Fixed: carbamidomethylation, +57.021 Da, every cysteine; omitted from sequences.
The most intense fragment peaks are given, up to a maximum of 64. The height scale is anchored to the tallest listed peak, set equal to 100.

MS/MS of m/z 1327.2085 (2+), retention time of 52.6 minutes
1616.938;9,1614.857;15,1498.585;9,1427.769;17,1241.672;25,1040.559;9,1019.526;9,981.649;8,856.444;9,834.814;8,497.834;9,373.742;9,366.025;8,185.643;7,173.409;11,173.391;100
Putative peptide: NVLLSEEALAWSVPNLDIQISDVK
Probability correct: 60%
Fragment annotation: 856.44 b8, 1040.56 b10, 1241.67 y11, 1427.77 y13

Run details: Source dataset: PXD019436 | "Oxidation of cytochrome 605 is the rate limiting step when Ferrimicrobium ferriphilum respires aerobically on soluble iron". Species sampled: Ferrimicrobium acidiphilum DSM 19497. Recorded for this sample: run type: fraction series; strain: DSM 19497; material: cells; fraction: basic reverse phase fraction 02. Enzyme used for proteolysis: trypsin. Recorded with HCD fragmentation (instrument: Orbitrap Fusion).